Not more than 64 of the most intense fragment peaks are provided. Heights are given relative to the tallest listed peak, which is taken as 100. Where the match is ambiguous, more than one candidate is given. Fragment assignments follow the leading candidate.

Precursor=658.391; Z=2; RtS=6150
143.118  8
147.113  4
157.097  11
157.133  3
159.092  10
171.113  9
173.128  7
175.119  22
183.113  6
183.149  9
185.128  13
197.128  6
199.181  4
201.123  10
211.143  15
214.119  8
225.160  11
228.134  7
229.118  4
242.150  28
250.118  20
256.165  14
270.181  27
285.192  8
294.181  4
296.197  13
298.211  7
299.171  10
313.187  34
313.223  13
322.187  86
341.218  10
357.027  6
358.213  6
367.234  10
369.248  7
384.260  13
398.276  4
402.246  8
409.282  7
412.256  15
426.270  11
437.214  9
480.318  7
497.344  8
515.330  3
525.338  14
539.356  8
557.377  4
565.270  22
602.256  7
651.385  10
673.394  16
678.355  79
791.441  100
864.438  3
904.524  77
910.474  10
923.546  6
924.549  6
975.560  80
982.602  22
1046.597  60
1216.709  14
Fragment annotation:
175.119 y1
322.187 y2
437.214 y3
565.270 y4
678.355 y5
791.441 y6
904.524 y7
975.560 y8
1046.597 y9
1216.709 y11
157.097 b2
270.181 b3
341.218 b4
412.256 b5
525.338 b6
313.223 a4
384.260 a5
497.344 a6
143.118 internal-GL-CO
157.133 internal-LA-CO
171.113 internal-GL
185.128 internal-LA
242.150 internal-IQ
256.165 internal-LAA
298.211 internal-ALI
313.187 internal-GLAA
369.248 internal-LAAL
First choice: VGLAALIIQDFR, high
Modifications: none
Share of listed intensity explained: 72%
Protein's organism: Rattus norvegicus
Stretches of unproven order: none

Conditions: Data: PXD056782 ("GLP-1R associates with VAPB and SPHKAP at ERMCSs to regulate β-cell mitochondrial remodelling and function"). This one is from Rattus norvegicus. The sample: material: beta cell line (insulinoma cells); extract: anti-FLAG co-immunoprecipitate, on-bead tryptic digest. Cleaved with trypsin. For these measurements the instrument was Q Exactive and fragmentation was done by HCD.